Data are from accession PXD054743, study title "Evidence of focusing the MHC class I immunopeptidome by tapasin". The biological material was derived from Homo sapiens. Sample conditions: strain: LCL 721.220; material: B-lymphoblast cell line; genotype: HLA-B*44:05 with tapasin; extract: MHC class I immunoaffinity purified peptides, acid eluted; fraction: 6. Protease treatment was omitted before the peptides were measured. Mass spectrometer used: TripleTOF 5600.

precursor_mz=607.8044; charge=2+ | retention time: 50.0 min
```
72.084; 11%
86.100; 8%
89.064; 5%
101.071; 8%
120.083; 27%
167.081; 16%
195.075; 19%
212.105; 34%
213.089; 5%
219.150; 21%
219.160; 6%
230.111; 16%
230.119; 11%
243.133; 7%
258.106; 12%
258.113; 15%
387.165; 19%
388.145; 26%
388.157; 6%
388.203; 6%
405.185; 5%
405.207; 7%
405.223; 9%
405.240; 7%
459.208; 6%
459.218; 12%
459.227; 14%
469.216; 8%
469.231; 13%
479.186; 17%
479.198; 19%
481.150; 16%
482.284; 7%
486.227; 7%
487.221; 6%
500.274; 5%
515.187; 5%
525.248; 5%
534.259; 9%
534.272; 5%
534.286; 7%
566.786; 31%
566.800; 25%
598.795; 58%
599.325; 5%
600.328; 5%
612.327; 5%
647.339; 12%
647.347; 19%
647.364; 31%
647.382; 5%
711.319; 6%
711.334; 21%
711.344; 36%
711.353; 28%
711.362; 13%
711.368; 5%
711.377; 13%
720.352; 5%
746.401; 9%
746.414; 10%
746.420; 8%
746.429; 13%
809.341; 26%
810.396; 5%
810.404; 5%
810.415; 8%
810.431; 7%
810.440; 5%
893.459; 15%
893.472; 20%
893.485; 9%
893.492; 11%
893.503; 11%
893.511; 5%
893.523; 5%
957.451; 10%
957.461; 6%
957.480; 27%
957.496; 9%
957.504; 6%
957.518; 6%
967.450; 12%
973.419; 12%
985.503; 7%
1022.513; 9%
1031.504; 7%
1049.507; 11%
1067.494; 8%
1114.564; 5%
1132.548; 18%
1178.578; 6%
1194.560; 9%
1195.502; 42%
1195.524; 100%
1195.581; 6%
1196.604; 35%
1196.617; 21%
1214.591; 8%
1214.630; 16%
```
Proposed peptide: QEFVLEM(ox)RF (90%)
PTMs: oxidation on M7
Molecular formula: C55H83N13O16S
Theoretical neutral mass: 1213.5801 Da
Precursor error: +11.6 ppm
Intensity explained: 24%
Cleavages seen: 5 of 8
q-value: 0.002
Protein: Rab3 GTPase-activating protein catalytic subunit (RAB3GAP1, Q15042)
Residues: 482-490
Species: Homo sapiens
Labelled peaks:
101.071 → a1
120.083 → imm(F)
230.111 → a2
258.106 → b2
387.165 → b3-H2O
388.145 → b3-NH3
405.223 → y3-CH4SO
469.216 → y3
486.227 → b4-H2O
487.221 → b4-NH3
525.248 → b8^2
598.795 → precursor-H2O^2
599.325 → b5-H2O
647.347 → y5-CH4SO
711.353 → y5
746.414 → y6-CH4SO
810.415 → y6
893.485 → y7-CH4SO
957.480 → y7
985.503 → b8-CH4SO
1031.504 → b8-H2O
1049.507 → b8